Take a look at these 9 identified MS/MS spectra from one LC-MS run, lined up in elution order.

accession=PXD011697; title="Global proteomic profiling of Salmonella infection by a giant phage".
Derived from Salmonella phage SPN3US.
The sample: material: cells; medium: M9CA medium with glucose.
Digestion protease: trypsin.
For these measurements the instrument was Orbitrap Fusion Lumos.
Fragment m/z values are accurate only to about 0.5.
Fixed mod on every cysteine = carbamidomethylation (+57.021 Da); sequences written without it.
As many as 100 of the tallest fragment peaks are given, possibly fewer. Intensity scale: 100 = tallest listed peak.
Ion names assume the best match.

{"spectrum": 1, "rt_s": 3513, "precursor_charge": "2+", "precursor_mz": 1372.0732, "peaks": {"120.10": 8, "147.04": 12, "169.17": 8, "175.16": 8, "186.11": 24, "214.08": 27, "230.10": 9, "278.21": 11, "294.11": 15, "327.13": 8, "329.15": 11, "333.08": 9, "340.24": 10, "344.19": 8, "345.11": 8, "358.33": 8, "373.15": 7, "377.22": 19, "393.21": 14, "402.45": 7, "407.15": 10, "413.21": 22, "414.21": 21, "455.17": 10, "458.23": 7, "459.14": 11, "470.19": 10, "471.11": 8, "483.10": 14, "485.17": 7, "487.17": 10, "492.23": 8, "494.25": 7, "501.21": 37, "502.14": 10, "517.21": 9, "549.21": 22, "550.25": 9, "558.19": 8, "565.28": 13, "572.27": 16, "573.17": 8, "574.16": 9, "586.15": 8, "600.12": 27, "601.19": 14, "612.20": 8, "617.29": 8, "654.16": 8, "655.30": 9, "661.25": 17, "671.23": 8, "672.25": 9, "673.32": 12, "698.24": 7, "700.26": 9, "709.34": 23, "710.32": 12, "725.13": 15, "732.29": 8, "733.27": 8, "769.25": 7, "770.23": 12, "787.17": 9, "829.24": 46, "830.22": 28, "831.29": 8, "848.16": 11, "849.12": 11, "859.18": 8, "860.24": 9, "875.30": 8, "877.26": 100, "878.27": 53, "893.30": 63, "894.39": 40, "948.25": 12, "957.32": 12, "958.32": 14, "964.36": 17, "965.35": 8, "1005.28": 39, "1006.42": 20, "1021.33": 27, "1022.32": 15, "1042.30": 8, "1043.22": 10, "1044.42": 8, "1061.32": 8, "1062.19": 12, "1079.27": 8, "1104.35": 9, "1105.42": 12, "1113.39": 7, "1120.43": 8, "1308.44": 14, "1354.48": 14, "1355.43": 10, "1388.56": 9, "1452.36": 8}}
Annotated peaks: {"immonium F": 120.10, "y1": 147.04, "a2": 186.11, "b2": 214.08, "y2": 278.21, "b4-H2O": 340.24, "b4": 358.33, "y3": 377.22, "b5-H2O": 487.17, "y4": 492.23, "y5": 549.21, "y5 isotope": 550.25, "y14 2+": 698.24, "y6": 709.34, "y6 isotope": 710.32, "b8": 848.16, "y8-H2O": 859.18, "y8-NH3": 860.24, "y8": 877.26, "y8 isotope": 878.27, "y9": 948.25, "y10": 1005.28, "y10 isotope": 1006.42, "b10-NH3": 1061.32, "y11": 1104.35, "y13": 1308.44}
Candidate peptides:
- NVGSFDNNDDNVGSGM(ox)VGAPACGDVMK - 0.90
- NVGSFDNNDDNVGSGMVGAPACGDVM(ox)K - 0.10
The doubt is over which residue is modified.
Modifications: oxidation on M16
Chemical formula: C109H171N33O44S3
Theoretical neutral mass: 2742.1320 Da
Precursor error: -0.0 ppm
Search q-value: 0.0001
Order not fixed by the main ion series: N1-V2, G3-S4, F5-N8, D9-G13, G15-M16, P20-A21

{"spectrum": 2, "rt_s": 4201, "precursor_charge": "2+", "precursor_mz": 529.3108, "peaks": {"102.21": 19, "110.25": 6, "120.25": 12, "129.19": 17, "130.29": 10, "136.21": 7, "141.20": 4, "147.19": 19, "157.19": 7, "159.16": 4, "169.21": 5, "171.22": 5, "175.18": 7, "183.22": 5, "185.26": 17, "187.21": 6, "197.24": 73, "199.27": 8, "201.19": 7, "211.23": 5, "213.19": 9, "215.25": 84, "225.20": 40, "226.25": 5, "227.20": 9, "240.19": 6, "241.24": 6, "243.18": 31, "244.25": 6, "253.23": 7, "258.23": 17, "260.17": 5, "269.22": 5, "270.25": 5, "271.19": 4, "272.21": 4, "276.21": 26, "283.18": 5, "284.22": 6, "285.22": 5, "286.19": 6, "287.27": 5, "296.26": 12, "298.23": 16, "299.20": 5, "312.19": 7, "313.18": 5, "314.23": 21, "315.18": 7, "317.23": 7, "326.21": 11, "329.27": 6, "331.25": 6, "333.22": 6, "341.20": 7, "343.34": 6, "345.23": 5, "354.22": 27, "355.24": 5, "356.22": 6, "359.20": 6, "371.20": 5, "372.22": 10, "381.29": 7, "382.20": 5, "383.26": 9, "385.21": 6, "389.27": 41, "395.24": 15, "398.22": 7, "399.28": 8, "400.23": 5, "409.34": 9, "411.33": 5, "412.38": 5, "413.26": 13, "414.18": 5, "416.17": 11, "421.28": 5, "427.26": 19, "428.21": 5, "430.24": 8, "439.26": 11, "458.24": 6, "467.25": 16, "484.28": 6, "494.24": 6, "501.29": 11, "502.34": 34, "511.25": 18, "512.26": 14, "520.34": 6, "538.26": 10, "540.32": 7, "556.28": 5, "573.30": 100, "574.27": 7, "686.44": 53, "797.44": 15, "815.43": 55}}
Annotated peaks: {"a1": 102.21, "y1-H2O": 129.19, "y1": 147.19, "a2": 215.25, "b2-H2O": 225.20, "b2": 243.18, "y2-H2O": 258.23, "y2": 276.21, "b3-H2O": 354.22, "b3-H2O isotope": 355.24, "y3-H2O": 371.20, "b3": 372.22, "y3": 389.27, "b4-H2O": 467.25, "y4": 502.34, "b5-H2O": 538.26, "b5": 556.28, "y5": 573.30, "y5 isotope": 574.27, "y6": 686.44, "y7": 815.43}
Candidate peptides:
- ELEIALLEK - 0.99
Modifications: none
Chemical formula: C48H84N10O16
Theoretical neutral mass: 1056.6067 Da
Precursor error: +0.3 ppm
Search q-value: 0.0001
Order not fixed by the main ion series: E1-L2

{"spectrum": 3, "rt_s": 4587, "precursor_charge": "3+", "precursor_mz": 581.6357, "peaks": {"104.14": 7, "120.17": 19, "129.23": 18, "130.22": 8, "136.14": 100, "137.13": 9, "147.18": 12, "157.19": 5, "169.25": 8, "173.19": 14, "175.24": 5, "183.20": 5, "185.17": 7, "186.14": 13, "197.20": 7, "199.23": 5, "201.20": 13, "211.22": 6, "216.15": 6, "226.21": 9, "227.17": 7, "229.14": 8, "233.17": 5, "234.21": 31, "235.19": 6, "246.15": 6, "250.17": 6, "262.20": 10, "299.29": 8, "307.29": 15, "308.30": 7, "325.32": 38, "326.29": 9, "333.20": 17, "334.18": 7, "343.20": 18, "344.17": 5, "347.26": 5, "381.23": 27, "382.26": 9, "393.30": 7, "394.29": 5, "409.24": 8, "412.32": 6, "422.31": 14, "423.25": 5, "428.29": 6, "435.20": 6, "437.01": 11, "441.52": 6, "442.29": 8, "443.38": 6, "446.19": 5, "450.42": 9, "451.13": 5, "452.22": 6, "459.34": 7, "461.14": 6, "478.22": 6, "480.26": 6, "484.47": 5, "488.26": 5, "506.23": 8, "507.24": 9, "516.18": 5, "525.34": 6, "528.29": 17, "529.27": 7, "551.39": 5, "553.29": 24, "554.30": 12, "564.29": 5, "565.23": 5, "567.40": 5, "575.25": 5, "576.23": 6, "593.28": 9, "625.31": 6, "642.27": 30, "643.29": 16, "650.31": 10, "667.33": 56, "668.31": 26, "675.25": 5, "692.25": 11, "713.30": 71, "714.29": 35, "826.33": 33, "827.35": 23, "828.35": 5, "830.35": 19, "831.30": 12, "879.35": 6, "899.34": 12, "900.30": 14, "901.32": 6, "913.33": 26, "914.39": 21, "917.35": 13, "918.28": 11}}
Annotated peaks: {"immonium F": 120.17, "immonium Y": 136.14, "y1": 147.18, "y2-H2O": 216.15, "b2": 226.21, "y2": 234.21, "b3": 325.32, "y3": 381.23, "y3 isotope": 382.26, "b4": 422.31, "b4 isotope": 423.25, "b8-H2O 2+": 450.42, "b8 2+": 459.34, "y4": 528.29, "y4 isotope": 529.27, "b10 2+": 551.39, "b5": 553.29, "y5-NH3": 625.31, "y5": 642.27, "y5 isotope": 643.29, "b6-NH3": 650.31, "b6": 667.33, "b6 isotope": 668.31, "y6": 713.30, "y6 isotope": 714.29, "y7": 826.33, "b7": 830.35, "b7 isotope": 831.30, "y8": 913.33, "b8": 917.35}
Candidate peptides:
- KPVPMNYSLANFFSK - 0.99
Modifications: none
Chemical formula: C82H123N19O21S
Theoretical neutral mass: 1741.8862 Da
Precursor error: -0.5 ppm
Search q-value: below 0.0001
Order not fixed by the main ion series: K1-P2

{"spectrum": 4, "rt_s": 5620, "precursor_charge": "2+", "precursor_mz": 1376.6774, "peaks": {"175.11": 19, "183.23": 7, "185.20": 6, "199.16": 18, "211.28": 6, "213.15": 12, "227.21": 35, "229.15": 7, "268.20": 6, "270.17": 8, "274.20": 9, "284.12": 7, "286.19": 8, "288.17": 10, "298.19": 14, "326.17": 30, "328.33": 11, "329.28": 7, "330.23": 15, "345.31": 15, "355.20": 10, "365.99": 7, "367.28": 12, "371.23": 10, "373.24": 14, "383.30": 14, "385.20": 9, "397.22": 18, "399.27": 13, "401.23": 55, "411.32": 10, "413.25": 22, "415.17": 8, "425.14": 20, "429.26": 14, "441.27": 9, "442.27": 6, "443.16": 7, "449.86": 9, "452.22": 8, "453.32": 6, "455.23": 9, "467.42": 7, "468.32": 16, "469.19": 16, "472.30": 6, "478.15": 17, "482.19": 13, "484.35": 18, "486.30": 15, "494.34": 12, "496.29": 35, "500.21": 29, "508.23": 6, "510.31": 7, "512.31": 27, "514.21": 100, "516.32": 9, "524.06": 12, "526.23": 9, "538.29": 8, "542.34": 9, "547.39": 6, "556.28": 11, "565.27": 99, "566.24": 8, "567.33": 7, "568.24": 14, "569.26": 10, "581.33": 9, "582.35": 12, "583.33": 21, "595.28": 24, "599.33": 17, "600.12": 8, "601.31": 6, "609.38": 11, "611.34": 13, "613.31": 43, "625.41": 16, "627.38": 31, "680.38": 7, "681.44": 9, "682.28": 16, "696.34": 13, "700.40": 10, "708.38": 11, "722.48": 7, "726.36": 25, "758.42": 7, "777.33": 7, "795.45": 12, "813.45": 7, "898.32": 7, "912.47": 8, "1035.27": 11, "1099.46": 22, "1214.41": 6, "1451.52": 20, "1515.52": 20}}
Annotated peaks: {"y1": 175.11, "a2": 199.16, "b2": 227.21, "a3": 270.17, "y2": 274.20, "b3": 298.19, "y3": 345.31, "a4": 371.23, "b4": 399.27, "a5": 486.30, "b5-H2O": 496.29, "y4": 508.23, "b5": 514.21, "y5-H2O": 547.39, "y5": 565.27, "y5 isotope": 566.24, "a6": 599.33, "b6-H2O": 609.38, "b6": 627.38, "y6": 680.38, "b7-H2O": 708.38, "b7": 726.36, "y14 2+": 758.42, "b8-H2O": 795.45, "b8": 813.45, "y8": 898.32, "y10": 1099.46, "y11": 1214.41, "y14": 1515.52}
Candidate peptides:
- ILATDIVSPLDVPGFDNSAM(ox)DGYAVR - 0.99
Modifications: oxidation on M20
Chemical formula: C121H190N30O41S
Theoretical neutral mass: 2751.3425 Da
Precursor error: -0.8 ppm
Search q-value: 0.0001
Order not fixed by the main ion series: P9-V12, P13-F15, N17-S18, A19-M20

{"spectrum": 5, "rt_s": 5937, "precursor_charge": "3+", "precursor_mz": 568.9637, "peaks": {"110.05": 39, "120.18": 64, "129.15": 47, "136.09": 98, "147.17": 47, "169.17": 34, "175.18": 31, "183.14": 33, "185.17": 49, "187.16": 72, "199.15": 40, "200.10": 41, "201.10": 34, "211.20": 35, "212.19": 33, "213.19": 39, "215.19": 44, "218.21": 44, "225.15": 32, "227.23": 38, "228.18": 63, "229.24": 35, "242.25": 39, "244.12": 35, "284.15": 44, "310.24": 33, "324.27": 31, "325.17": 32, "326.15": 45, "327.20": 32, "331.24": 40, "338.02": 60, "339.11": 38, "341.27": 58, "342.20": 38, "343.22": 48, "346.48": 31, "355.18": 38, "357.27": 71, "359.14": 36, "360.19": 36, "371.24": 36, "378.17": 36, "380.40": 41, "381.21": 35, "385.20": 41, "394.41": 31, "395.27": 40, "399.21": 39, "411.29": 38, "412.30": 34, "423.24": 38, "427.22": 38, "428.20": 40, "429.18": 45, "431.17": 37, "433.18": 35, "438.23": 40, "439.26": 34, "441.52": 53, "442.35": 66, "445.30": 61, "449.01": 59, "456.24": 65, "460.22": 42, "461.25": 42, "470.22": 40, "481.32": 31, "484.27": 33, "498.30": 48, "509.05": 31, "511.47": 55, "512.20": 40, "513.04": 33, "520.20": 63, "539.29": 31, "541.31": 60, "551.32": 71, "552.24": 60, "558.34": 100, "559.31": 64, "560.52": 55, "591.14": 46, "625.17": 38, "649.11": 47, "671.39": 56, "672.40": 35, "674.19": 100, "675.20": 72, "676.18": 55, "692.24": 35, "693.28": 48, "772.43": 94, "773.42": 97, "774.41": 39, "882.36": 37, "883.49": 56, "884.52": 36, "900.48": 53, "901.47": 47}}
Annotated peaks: {"y1": 147.17, "y2": 218.21, "y3": 331.24, "y4": 445.30, "b4": 449.01, "b5": 520.20, "y5": 558.34, "b6": 591.14, "y6": 671.39, "b7": 692.24, "y7": 772.43, "y8": 900.48}
Candidate peptides:
- CCGAAATLQTILNLAK - 0.99
Modifications: only the fixed ones
Chemical formula: C71H125N21O23S2
Theoretical neutral mass: 1703.8699 Da
Precursor error: -0.3 ppm
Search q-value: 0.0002
Order not fixed by the main ion series: C1-A4

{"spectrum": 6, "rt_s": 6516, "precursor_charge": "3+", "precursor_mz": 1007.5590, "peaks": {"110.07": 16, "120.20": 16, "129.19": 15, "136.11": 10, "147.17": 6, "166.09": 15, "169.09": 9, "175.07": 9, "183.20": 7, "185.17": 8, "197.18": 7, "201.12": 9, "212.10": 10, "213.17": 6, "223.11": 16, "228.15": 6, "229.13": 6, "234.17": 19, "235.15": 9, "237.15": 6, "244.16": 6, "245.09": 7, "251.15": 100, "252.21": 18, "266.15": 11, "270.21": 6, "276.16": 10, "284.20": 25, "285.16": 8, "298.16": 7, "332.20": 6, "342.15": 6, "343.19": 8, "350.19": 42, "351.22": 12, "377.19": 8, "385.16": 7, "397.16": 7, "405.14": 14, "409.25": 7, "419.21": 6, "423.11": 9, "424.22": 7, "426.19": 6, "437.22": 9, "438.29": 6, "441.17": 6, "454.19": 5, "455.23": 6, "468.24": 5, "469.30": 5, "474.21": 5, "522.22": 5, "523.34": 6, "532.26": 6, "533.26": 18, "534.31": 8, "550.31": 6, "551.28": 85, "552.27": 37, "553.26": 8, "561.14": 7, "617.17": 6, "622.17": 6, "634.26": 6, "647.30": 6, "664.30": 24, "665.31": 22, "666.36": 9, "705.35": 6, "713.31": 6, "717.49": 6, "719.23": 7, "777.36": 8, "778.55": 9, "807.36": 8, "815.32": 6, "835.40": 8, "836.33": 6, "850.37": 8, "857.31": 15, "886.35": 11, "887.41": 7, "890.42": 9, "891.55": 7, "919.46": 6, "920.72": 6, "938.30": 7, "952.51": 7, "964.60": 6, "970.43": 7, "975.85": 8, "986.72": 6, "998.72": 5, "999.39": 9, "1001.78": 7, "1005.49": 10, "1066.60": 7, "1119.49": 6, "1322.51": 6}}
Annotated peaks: {"immonium H": 110.07, "y1": 147.17, "a2": 223.11, "b2": 251.15, "y2-H2O": 266.15, "y5 2+ or b5 2+": 276.16, "y2": 284.20, "b3-H2O": 332.20, "b3": 350.19, "b3 isotope": 351.22, "y3": 397.16, "b4-H2O": 419.21, "b4": 437.22, "y4": 454.19, "b5-H2O": 532.26, "b5": 550.31, "y5": 551.28, "y5 isotope": 552.27, "y6": 664.30, "y7": 777.36, "b8": 835.40, "y8": 890.42, "y8 isotope": 891.55, "b19-H2O 2+": 999.39, "y9": 1005.49}
Candidate peptides:
- LHVSLDGIM(ox)KPVTSGFGFIDLIIPGLHK - 0.99
Modifications: oxidation on M9
Chemical formula: C141H226N34O37S
Theoretical neutral mass: 3019.6569 Da
Precursor error: -0.6 ppm
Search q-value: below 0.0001
Order not fixed by the main ion series: L1-H2, D6-I8, M9-I19

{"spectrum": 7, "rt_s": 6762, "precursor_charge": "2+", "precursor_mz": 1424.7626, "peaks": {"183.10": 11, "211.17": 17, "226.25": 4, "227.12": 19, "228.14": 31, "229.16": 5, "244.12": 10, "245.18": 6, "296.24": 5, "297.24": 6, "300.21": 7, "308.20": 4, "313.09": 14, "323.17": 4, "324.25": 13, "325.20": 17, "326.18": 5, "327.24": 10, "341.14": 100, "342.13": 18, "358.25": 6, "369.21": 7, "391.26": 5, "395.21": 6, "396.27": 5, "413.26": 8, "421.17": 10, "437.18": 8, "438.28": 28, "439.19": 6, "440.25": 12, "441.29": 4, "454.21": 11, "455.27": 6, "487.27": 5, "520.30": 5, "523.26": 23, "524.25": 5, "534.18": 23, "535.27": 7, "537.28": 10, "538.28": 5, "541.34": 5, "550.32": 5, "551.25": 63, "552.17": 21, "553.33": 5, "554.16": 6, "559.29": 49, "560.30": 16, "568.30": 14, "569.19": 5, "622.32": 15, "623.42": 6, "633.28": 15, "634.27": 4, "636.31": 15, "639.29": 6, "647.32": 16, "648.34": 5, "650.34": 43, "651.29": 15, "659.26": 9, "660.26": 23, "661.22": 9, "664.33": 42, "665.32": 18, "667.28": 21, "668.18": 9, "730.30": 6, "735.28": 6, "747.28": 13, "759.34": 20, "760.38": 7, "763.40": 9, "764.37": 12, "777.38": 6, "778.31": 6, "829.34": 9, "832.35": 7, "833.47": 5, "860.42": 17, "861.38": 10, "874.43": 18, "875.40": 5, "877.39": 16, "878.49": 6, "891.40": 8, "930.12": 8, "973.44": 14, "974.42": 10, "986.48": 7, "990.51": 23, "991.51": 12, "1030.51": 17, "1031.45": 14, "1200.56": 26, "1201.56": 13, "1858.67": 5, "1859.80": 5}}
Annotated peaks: {"b2-NH3": 211.17, "b2": 228.14, "b3": 327.24, "y3": 391.26, "y5-H2O": 541.34, "y5": 559.29, "y5 isotope": 560.30, "a6": 639.29, "b6-NH3": 650.34, "b6-NH3 isotope": 651.29, "y6": 660.26, "y6 isotope": 661.22, "b6": 667.28, "b6 isotope": 668.18, "b7-NH3": 747.28, "y7": 759.34, "y7 isotope": 760.38, "b7": 764.37, "b8-NH3": 860.42, "b8-NH3 isotope": 861.38, "y8": 874.43, "y8 isotope": 875.40, "b8": 877.39, "b8 isotope": 878.49, "y18 2+": 930.12, "y9 or b9-NH3": 973.44, "y19 2+": 986.48, "b9": 990.51, "b9 isotope": 991.51, "y10": 1030.51, "y10 isotope": 1031.45, "y12": 1200.56, "y12 isotope": 1201.56}
Candidate peptides:
- LNVPENPIIPFIEGDGIGVDVTPAMLK - 0.99
Modifications: none
Chemical formula: C130H210N30O39S
Theoretical neutral mass: 2847.5092 Da
Precursor error: +0.5 ppm
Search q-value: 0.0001
Order not fixed by the main ion series: L1-N2, P4-N6, P10-D15, G16-I17, G18-V19, P23-A24, M25-K27

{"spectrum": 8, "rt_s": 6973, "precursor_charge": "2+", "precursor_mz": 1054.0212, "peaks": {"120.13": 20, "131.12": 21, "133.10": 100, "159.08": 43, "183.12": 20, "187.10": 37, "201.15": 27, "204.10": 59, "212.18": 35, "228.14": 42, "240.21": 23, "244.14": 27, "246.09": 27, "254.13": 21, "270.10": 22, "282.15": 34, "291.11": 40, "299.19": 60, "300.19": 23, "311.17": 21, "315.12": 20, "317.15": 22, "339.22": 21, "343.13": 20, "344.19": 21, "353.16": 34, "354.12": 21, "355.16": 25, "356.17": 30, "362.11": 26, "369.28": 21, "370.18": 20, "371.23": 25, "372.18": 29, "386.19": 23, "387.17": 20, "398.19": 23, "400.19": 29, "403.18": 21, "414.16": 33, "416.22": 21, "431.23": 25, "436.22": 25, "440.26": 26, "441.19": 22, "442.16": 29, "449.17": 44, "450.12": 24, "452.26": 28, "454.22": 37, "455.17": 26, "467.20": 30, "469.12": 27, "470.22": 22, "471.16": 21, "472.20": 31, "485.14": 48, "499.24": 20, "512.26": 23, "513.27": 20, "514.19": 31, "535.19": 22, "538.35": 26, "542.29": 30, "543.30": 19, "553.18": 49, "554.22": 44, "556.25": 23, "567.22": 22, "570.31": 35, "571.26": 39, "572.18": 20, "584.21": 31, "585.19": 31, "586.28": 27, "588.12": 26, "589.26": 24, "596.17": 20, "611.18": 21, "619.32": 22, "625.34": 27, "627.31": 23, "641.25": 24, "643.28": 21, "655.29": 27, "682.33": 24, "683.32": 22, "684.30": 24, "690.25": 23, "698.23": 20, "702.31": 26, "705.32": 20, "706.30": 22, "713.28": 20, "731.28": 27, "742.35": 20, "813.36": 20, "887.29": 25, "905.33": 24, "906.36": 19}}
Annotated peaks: {"y1": 133.10, "a2": 159.08, "b2": 187.10, "y2": 204.10, "b3-H2O": 282.15, "y3": 291.11, "b3": 300.19, "y4-H2O": 344.19, "y4": 362.11, "b4-H2O": 369.28, "b4": 387.17, "y5": 449.17, "b6-H2O": 571.26, "y7": 619.32, "y8": 690.25, "b7-H2O": 702.31}
Candidate peptides:
- VSISTTMGAGVAVDQAGLSASAN - 0.99
Modifications: none
Chemical formula: C86H147N25O34S
Theoretical neutral mass: 2106.0263 Da
Precursor error: +0.7 ppm
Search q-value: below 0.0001
Order not fixed by the main ion series: V1-S2, T5-Q15, G17-L18

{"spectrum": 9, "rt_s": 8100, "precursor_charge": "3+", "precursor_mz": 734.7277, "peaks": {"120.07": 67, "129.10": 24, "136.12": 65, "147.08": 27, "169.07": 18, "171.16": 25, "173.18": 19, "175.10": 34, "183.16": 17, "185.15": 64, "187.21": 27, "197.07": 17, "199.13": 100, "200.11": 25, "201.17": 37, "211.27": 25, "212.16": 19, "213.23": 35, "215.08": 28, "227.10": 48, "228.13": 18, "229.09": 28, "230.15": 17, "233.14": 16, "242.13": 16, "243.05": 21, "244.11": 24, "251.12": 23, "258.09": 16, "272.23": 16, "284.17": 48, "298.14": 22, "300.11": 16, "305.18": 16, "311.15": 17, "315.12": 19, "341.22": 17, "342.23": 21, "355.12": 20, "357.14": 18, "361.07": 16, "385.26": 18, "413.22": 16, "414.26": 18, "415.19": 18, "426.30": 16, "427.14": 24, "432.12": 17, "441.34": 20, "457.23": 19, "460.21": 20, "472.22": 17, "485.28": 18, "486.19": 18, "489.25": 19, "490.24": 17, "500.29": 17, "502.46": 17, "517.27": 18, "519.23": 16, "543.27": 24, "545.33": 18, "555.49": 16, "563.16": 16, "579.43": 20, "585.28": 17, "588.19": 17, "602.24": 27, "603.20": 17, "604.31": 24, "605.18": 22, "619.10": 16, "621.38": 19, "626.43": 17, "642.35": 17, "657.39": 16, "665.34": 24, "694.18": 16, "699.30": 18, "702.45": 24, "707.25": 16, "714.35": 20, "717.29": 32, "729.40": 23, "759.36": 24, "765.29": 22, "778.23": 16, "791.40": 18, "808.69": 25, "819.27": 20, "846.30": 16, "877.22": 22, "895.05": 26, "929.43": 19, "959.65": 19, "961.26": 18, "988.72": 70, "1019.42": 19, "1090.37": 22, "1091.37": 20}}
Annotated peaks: {"y1": 175.10, "a2": 199.13, "b2": 227.10, "b3": 284.17, "b4": 415.19, "b5": 472.22, "b10 2+ or y4-NH3": 500.29, "y4": 517.27, "y10 2+": 602.24, "y5": 604.31, "b12 2+": 621.38, "y12 2+": 702.45, "y14 2+": 808.69, "y7": 846.30, "y18 2+": 988.72, "y9": 1090.37}
Candidate peptides:
- ILGMGDVLSLIEDIESKVDR - 0.99
Modifications: none
Chemical formula: C95H164N24O33S
Theoretical neutral mass: 2201.1613 Da
Precursor error: -0.0 ppm
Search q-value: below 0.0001
Order not fixed by the main ion series: V7-L8, S9-L10, I14-E15, K17-D19